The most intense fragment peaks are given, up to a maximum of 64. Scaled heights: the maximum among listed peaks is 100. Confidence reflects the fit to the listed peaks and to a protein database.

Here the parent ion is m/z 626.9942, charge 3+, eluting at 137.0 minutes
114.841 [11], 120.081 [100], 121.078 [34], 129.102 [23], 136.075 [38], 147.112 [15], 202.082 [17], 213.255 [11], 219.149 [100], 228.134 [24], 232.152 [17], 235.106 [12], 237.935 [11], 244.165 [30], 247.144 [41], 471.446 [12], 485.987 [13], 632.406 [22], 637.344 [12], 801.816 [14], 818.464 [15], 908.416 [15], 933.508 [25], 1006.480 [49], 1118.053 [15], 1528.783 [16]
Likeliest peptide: INSSGFGPSVDADIFKPK, probability 0.90
PTMs: none
Mass error: +4.5 ppm
Explained intensity: 38%
Backbone bonds with an ion: 7 of 17
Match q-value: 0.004
Protein match: Coatomer subunit delta (LOC112286000, A0A7I4ELF0)
Location: 235-252
Order not fixed by the main ion series: I1-N2, S3-F6, G7-V10, A12-D13, I14-K16
Assignments:
- y1, 147.112
- y2, 244.165
- y5, 632.406
- y7, 818.464
- y8, 933.508
- y12++, 637.344
- b2, 228.134
- y1-H2O, 129.102
- F immonium, 120.081

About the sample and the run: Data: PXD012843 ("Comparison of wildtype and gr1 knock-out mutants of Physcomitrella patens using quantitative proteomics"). This sample is of Physcomitrium patens origin. Sample conditions: material: protonema; treatment: low light; mixed genotypes: wild type background (plastid roGFP2 sensor line) and gr1 knockout. The digest was prepared with trypsin. Instrument: Q Exactive (fragmentation by HCD).